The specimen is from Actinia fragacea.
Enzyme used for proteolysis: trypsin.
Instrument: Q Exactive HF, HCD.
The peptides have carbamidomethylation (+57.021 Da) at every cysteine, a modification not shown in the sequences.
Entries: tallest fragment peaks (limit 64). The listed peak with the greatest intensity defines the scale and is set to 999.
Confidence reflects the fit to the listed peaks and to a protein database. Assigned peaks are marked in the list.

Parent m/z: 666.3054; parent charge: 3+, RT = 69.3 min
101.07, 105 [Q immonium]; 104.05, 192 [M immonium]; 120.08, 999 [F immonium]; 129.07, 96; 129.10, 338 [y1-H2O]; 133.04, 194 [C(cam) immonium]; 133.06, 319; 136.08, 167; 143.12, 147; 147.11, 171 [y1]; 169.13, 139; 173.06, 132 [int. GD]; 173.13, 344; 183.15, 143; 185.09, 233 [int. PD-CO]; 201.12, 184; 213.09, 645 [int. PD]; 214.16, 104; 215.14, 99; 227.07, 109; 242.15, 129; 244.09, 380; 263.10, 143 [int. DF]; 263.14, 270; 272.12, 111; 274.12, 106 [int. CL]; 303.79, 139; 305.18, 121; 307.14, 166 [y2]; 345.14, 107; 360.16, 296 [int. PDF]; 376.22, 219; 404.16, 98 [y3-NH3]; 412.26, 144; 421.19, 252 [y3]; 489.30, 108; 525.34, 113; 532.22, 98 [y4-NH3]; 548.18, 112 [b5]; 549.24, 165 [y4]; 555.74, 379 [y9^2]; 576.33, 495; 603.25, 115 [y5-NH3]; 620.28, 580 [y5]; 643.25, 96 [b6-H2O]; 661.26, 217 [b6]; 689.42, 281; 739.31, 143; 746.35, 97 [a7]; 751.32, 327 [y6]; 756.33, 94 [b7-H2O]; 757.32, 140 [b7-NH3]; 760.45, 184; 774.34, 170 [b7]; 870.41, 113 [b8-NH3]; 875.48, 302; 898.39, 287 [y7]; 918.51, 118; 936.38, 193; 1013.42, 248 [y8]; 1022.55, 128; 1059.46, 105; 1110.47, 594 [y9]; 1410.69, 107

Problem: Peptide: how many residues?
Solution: Peptide length = 17 residues.

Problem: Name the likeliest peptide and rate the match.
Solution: TNGDCLLLPDFMAQNCK
Reliability: 99%

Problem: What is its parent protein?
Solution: Uncharacterized protein LOC116291117 (LOC116291117, A0A6P8HCD2, Actinia tenebrosa), residues 1147 to 1163.

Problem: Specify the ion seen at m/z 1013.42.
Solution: m/z 1013.42: y8, the last 8 residues (DFMAQNCK), charge 1+.